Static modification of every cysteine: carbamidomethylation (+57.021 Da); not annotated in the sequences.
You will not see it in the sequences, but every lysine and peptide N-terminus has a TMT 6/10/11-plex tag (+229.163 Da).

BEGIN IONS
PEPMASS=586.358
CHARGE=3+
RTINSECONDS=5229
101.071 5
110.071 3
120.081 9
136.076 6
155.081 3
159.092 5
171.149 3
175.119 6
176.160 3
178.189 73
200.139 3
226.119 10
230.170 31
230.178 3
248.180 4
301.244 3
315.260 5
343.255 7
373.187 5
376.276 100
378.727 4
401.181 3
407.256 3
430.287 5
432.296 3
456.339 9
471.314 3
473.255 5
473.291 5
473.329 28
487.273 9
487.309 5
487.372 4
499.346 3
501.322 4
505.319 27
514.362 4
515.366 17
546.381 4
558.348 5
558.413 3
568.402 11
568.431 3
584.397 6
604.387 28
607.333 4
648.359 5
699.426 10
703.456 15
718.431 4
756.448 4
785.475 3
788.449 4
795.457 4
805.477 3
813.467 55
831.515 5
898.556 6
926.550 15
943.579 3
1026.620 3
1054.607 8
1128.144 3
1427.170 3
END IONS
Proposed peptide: ILQDGGLQVVEK (prob. 0.99)
Modifications: only the fixed ones
Calculated mass: 1756.0500 Da
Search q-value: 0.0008
Source protein: D-3-phosphoglycerate dehydrogenase (PHGDH, O43175)
Position in protein: 22-33
Order taken from the database: none
Annotated peaks: 101.071 = Q immonium | 230.170 = cleaved tag | 315.260 = a1 | 343.255 = b1 | 376.276 = y1 | 407.256 = y5-H2O^2+ | 456.339 = b2 | 487.309 = y2-H2O | 505.319 = y2 | 584.397 = b3 | 604.387 = y3 | 699.426 = b4 | 703.456 = y4 | 756.448 = b5 | 785.475 = a6 | 795.457 = b6-H2O | 813.467 = b6 | 831.515 = y5 | 898.556 = a7 | 926.550 = b7 | 1026.620 = a8 | 1054.607 = b8

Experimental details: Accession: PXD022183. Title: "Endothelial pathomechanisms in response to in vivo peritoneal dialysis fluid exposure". The specimen is from Homo sapiens. The digesting enzyme was trypsin. The spectra come from Q Exactive, and fragmentation was by HCD.